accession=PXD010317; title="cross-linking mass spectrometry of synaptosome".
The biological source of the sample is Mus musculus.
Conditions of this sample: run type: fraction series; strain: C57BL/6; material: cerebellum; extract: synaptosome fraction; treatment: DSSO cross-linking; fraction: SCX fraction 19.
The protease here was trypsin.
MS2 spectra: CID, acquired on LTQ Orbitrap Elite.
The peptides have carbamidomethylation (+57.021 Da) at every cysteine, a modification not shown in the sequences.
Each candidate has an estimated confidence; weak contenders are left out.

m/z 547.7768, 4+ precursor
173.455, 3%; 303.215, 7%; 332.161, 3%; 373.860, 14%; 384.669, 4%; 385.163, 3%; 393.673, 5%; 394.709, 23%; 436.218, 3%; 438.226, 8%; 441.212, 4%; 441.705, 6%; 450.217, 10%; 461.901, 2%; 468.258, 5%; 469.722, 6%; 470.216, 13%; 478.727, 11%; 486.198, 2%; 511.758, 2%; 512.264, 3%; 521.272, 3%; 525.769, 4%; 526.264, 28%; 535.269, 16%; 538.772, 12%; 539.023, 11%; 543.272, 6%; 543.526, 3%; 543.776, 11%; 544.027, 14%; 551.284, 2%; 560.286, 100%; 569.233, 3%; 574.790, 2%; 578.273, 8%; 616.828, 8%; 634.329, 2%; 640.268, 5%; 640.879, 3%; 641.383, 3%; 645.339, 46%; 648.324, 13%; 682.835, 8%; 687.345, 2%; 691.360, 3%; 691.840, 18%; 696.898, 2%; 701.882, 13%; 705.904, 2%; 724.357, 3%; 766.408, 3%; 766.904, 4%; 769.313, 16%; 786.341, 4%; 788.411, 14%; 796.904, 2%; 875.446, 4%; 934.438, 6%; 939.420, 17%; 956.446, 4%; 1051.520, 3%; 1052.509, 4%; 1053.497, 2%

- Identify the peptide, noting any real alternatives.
  QGDREAELGLPFSPLCDRK (prob. 0.99)

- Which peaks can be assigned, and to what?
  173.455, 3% ?; 303.215, 7% y2; 332.161, 3% internal PFS; 373.860, 14% y9^3; 384.669, 4% b7-18^2; 385.163, 3% b7-17^2; 393.673, 5% b7^2; 394.709, 23% y6^2; 436.218, 3% ?; 438.226, 8% y7^2; 441.212, 4% b8-18^2; 441.705, 6% b8-17^2; 450.217, 10% b8^2; 461.901, 2% ?; 468.258, 5% y12^3; 469.722, 6% b9-18^2; 470.216, 13% b9-17^2; 478.727, 11% b9^2; 486.198, 2% ?; 511.758, 2% y8^2; 512.264, 3% y8^2+i; 521.272, 3% ?; 525.769, 4% ?; 526.264, 28% b10-18^2; 535.269, 16% b10^2; 538.772, 12% ?; 539.023, 11% ?; 543.272, 6% p-18^4; 543.526, 3% p-17^4; 543.776, 11% ?; 544.027, 14% ?; 551.284, 2% y9-18^2; 560.286, 100% y9^2; 569.233, 3% b5-17; 574.790, 2% b11-18^2; 578.273, 8% y4; 616.828, 8% y10^2; 634.329, 2% ?; 640.268, 5% b6-17; 640.879, 3% ?; 641.383, 3% ?; 645.339, 46% y11^2; 648.324, 13% b12-18^2; 682.835, 8% ?; 687.345, 2% y18^3; 691.360, 3% y5; 691.840, 18% b13-18^2; 696.898, 2% ?; 701.882, 13% y12^2; 705.904, 2% ?; 724.357, 3% ?; 766.408, 3% y13^2; 766.904, 4% y13^2+i; 769.313, 16% b7-17; 786.341, 4% b7; 788.411, 14% y6; 796.904, 2% b15-18^2; 875.446, 4% y7; 934.438, 6% b17-18^2; 939.420, 17% b9-17; 956.446, 4% b9; 1051.520, 3% b10-18; 1052.509, 4% b10-17; 1053.497, 2% ?

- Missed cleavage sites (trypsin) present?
  The number of missed sites is 2: after R4 and R18.

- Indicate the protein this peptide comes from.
  Dual specificity calcium/calmodulin-dependent 3',5'-cyclic nucleotide phosphodiesterase 1C (Pde1c, Q64338), residues 401 to 419.

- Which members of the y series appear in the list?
  y2, y4, y5, y6, y7, y8, y9, y10, y11, y12, y13 and y18.

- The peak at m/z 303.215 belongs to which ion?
  The ion y2 accounts for m/z 303.215: the last 2 residues (RK), charge 1+.